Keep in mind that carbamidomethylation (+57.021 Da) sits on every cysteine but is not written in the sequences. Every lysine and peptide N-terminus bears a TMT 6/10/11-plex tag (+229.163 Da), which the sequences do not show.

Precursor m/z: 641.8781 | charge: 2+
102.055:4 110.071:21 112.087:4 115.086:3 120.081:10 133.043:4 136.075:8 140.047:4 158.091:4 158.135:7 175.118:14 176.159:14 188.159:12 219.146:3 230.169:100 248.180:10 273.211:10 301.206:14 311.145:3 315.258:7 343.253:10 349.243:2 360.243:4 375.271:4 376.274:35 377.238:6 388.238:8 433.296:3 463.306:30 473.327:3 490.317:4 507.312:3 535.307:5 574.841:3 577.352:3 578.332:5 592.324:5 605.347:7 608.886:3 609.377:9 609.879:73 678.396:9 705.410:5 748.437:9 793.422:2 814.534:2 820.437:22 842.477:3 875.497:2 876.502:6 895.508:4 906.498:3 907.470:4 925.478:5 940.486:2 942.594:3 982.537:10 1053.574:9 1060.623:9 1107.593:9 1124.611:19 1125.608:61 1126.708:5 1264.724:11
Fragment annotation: y1 +K at 376.274, y2 +G at 433.296, y4 +SG at 577.352, y5 +T at 678.396, y7 +LD at 906.498, b1 +F at 377.238, b2 +L at 490.317, b3 +D at 605.347, b5 +TS at 793.422, b7 +GG at 907.470, a1 at 349.243, immonium F at 120.081, tag ion at 230.169
Potential peptides:
  FLDTSGGK (confidence 90%)
Mods: only the fixed ones
Chemical formula: C52[13C]8H97N11[15N]2O17
Precursor error: +6.4 ppm
Matched intensity: 27%
Bonds covered: 7 of 7
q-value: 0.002
Order not fixed by the main ion series: none

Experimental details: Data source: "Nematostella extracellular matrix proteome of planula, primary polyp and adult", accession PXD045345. Organism of origin: Nematostella vectensis. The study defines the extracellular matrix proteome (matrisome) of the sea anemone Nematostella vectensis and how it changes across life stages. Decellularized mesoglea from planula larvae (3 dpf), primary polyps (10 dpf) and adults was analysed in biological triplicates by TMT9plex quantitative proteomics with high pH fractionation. Experimental condition: material: decellularized mesoglea (extracellular matrix). Proteins were digested with trypsin. Acquired on Q Exactive.